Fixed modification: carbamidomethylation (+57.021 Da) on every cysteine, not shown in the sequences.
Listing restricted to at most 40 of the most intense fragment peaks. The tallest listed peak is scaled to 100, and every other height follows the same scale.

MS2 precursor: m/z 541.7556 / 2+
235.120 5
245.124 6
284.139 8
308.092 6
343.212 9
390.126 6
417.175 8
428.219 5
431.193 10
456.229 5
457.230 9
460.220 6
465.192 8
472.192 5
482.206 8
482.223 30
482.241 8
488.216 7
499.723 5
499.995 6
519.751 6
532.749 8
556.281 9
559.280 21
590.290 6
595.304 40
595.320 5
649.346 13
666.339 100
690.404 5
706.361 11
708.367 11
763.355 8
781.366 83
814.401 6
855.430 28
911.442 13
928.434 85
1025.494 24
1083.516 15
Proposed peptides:
1. GPFDAIFCR: near certain
Modifications: only the fixed ones
Chemical formula: C49H71N13O13S
Monoisotopic mass: 1081.5015 Da
Explained intensity: 65%
Bonds covered: 6 of 8
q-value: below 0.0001
Protein match: Chemotaxis protein methyltransferase (CCNA_00444, A0A0H3C6W0)
Protein's organism: Caulobacter vibrioides
Matched peaks: 482.223 is y3, 595.304 is y4, 666.339 is y5, 781.366 is y6, 928.434 is y7, 1025.494 is y8, 417.175 is b4, 488.216 is b5, 465.192 is y3-NH3, 763.355 is y6-H2O, 284.139 is b3-H2O, 460.220 is a5, 532.749 is precursor-H2O++, 431.193 is internal PFDA

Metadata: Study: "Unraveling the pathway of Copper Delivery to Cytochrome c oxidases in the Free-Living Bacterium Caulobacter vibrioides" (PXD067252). The sample under study is from Caulobacter vibrioides NA1000. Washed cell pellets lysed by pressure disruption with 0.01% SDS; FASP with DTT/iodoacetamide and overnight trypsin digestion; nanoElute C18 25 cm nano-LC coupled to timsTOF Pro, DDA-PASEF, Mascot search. Sample conditions: strain: NA1000; material: whole cells. Cleavage enzyme: trypsin. The instrument used was timsTOF Pro.